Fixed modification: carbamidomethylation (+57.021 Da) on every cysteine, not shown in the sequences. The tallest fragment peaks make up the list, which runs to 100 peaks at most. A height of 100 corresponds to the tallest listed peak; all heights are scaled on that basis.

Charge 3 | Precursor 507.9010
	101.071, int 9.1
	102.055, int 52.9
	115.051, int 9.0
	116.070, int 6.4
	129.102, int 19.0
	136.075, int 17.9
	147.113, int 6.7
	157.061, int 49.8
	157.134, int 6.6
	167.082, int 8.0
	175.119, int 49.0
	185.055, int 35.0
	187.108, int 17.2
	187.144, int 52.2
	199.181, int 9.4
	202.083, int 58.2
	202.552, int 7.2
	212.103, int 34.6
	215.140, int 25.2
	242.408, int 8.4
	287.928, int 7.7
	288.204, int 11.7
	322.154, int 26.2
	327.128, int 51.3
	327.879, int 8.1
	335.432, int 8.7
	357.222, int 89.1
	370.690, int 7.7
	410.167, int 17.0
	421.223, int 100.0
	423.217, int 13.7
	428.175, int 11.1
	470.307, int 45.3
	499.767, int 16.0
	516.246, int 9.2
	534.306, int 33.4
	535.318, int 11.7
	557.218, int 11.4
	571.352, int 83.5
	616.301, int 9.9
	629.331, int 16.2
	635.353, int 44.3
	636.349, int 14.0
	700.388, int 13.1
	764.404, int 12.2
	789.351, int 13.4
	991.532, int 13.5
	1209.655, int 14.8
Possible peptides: {"SNPNDTEETIVM[Oxidation]R": "99%"}
PTMs: oxidation on M12 | Calculated monoisotopic mass: 1520.6777 Da | Error: +2.3 ppm | Intensity explained: 52% | From protein: Male fertility factor kl3 (kl-3, A8Y5B7) | Residues: 2143-2155 | Order not fixed by the main ion series: S1-N2, P3-E7
Peak annotations: 175.119 y1, 322.154 y2, 421.223 y3, 534.306 y4, 635.353 y5, 764.404 y6, 202.083 b2, 357.222 y3-CH4SO, 470.307 y4-CH4SO, 185.055 b2-NH3, 327.128 int PND, 428.175 int PNDT, 557.218 int PNDTE, 102.055 imm E

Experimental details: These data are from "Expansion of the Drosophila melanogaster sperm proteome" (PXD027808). The sample was sourced from Drosophila melanogaster. The sample: strain: w1118; material: sperm from seminal vesicles; time: 7 days old; medium: cornmeal medium. The digesting enzyme was trypsin. The instrument in this experiment was Q Exactive.